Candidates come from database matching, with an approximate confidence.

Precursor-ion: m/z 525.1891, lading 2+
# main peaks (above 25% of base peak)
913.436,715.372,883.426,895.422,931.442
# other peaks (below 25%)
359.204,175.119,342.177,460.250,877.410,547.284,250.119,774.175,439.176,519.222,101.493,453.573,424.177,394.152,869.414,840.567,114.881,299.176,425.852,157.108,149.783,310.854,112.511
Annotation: 175.119 = y1+, 359.204 = y3+, 460.250 = y4+, 547.284 = y5+, 715.372 = y7+, 157.108 = y1-H2O+, 342.177 = y3-NH3+
Peptide: S[Phospho]S[Phospho]PASTPSR
P(correct): 0.99
Modifications: phosphorylation on S1 and phosphorylation on S2
Molecular formula: C35H62N12O21P2
Monoisotopic mass: 1048.3628 Da
Precursor error: +0.8 ppm
Protein match: DNA replication licensing factor MCM4 (MCM4, P33991)
Position in protein: 2-10
Taxon: Homo sapiens
Residues the ladder does not order: P3-A4, P7-S8

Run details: Biological source: Homo sapiens. Recorded for this sample: health: multiple myeloma; strain: MM.1S; extract: phosphopeptide enrichment (Fe3+-IMAC). Digested with trypsin. Spectra were recorded on Q Exactive Plus using HCD fragmentation.